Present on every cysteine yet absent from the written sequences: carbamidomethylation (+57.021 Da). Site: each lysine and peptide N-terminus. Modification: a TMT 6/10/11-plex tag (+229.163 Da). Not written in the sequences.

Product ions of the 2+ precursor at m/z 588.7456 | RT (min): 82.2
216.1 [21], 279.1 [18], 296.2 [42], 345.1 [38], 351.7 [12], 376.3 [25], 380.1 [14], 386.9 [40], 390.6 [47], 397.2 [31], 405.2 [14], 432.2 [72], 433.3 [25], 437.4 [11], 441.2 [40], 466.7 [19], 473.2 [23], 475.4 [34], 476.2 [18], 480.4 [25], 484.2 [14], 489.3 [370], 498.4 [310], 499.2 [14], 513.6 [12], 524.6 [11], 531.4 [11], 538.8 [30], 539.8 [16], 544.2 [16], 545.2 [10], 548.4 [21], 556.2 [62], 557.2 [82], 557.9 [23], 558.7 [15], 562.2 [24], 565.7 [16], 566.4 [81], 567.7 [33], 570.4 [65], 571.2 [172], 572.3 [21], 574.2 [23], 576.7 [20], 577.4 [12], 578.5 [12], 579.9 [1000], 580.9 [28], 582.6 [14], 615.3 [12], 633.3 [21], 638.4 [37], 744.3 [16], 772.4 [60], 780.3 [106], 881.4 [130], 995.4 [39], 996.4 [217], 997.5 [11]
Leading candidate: ENCM[+15.9949]TNY [99%]
Formula: C44[13C]4H74N11[15N]O18S2 | Calculated mass: 1175.4790 Da | Matched intensity: 37% | Bond coverage: 5 of 6 | Source protein: Sulfotransferase 1A1 (Sult1a1, P17988) | Position in protein: 230-236 | Species: Rattus norvegicus | Observed mass: 1175.477 Da | Specificity: one end was not made by the enzyme | Order not shown by the fragments: E1-N2
Peak identities: y2+ (296.2), y3+ (397.2), b2+ (473.2), p-H2O++ (579.9), b3+ (633.3), b4+ (780.3), b5+ (881.4), b6+ (995.4)

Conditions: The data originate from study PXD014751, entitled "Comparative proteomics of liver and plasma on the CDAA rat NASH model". Sample source (organism): Rattus norvegicus. The sample: strain: Han Wistar (RjHan:WI); time: 12 weeks on diet; diet: CDAA and CSAA animals mixed in one TMT plex. Proteins were proteolysed with trypsin. Which instrument and fragmentation? Orbitrap Fusion Lumos and CID. The fragment scans are low resolution (about ±0.5 m/z).